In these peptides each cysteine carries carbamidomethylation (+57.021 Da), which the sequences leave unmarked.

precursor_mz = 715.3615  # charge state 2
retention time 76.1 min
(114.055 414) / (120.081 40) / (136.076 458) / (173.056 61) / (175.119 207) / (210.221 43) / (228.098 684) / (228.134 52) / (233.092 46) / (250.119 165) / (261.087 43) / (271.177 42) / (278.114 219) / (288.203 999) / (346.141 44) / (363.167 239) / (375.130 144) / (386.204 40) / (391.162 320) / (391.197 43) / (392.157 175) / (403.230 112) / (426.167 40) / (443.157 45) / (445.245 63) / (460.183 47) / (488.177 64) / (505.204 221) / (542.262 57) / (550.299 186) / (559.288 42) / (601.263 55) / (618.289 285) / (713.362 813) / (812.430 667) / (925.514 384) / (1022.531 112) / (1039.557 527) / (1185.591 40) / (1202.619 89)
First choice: (+42.01)-ANYNLVYFDLR
Est. probability: 99%
Modifications: acetylation on the N-terminus
Formula: C67H96N16O19
Calculated mass: 1428.7038 Da
Cleavages seen: 10 of 10
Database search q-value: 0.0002
Source protein: Hematopoietic prostaglandin D synthase-like isoform X1 (LOC116306881, A0A6P8J0A8)
Residues: 2-12
Neutral mass: 1428.708 Da
Order taken from the database: none
Annotation:
(114.055 414) <b1> / (120.081 40) <imm F> / (136.076 458) <imm Y> / (173.056 61) <?> / (175.119 207) <y1> / (210.221 43) <?> / (228.098 684) <b2> / (228.134 52) <int(NL)> / (233.092 46) <?> / (250.119 165) <int(NY-CO)> / (261.087 43) <?> / (271.177 42) <y2-NH3> / (278.114 219) <int(NY)> / (288.203 999) <y2> / (346.141 44) <?> / (363.167 239) <a3> / (375.130 144) <?> / (386.204 40) <y3-NH3> / (391.162 320) <b3> / (391.197 43) <int(YNL)> / (392.157 175) <int(NYN)> / (403.230 112) <y3> / (426.167 40) <int(YFD)> / (443.157 45) <?> / (445.245 63) <?> / (460.183 47) <?> / (488.177 64) <b4-NH3> / (505.204 221) <b4> / (542.262 57) <?> / (550.299 186) <y4> / (559.288 42) <?> / (601.263 55) <b5-NH3> / (618.289 285) <b5> / (713.362 813) <y5> / (812.430 667) <y6> / (925.514 384) <y7> / (1022.531 112) <y8-NH3> / (1039.557 527) <y8> / (1185.591 40) <y9-NH3> / (1202.619 89) <y9>

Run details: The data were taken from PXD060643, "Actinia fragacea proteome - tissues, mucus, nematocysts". Derived from Actinia fragacea. Recorded for this sample: extract: SDT buffer protein extract, trypsin digest. Digest: trypsin. These are HCD spectra acquired on Q Exactive HF.